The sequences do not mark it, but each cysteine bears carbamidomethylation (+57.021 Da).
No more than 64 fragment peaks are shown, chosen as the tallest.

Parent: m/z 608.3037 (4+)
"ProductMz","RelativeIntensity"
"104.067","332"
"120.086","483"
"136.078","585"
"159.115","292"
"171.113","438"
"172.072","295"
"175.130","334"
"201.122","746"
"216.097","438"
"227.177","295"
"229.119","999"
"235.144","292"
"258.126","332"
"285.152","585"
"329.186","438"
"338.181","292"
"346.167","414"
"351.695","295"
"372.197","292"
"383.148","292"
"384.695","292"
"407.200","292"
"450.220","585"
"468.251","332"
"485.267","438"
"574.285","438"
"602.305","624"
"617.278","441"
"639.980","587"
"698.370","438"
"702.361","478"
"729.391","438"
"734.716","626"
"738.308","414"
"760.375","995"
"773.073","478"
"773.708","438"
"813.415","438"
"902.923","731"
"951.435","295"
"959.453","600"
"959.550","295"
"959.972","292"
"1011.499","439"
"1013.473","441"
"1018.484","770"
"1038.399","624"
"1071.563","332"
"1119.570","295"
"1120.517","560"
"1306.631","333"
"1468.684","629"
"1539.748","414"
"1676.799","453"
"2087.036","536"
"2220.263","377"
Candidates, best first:
* LDNGLIAGHAYSVTGMQQVHYR (prob. 99%)
Mods: none
Chemical formula: C106H164N32O32S
Theoretical neutral mass: 2429.1910 Da
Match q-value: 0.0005
Observed mass: 2429.186 Da
Stretches of unproven order: N3-L5, A7-G8, Y11-V13, G15-Q17, Q18-H20, Y21-R22
Fragment assignments:
136.078  imm. Y
171.113  int(GL)
172.072  int(NG)
201.122  a2
227.177  int(LI)
229.119  b2
285.152  int(NGL)
338.181  y2
351.695  y5^2+
383.148  b4-NH3
407.200  y6-NH3^2+
602.305  y16^3+
639.980  y17^3+
698.370  b20^3+
702.361  y5
734.716  y20^3+
773.073  y21^3+
813.415  y6-NH3
902.923  y16^2+
959.453  y17^2+
1018.484  y8
1119.570  y9
1468.684  y12
1539.748  y13
1676.799  y14

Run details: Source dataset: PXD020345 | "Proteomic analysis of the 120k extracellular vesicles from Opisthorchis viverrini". Sampled organism(s): Opisthorchis viverrini. Recorded for this sample: material: 120k extracellular vesicles from adult worm excretory/secretory products; medium: RPMI 1640 with 1% glucose; extract: intravesicular cargo proteins (sonication release); fraction: gel slice 3. Enzyme used for proteolysis: trypsin. The peptides were measured on TripleTOF 6600.